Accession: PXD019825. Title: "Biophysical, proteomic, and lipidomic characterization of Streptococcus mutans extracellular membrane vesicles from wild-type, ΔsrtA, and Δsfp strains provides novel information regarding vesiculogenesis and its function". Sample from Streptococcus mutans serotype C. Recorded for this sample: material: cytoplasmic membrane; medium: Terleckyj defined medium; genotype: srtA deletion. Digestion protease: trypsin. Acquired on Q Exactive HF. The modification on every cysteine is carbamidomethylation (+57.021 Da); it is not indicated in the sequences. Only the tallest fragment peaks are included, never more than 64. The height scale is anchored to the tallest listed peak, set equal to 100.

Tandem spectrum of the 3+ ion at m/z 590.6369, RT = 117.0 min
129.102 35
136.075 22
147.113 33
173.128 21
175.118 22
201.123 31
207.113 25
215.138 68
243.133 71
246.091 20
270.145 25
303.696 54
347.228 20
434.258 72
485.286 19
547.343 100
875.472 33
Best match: LELSSMSFDNVLSSLK (90%)
PTMs: none
Elemental formula: C77H128N18O27S
Calculated mass: 1768.8917 Da
Mass error: -1.6 ppm
Intensity explained: 72%
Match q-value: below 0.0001
Organism: Streptococcus mutans
Observed mass: 1768.889 Da
Peaks accounted for: y5 547.343, y4 434.258, b2 243.133, a2 215.138, y1-H2O 129.102, y8 875.472, y1 147.113, int LS 201.123, int LS-CO 173.128, y3 347.228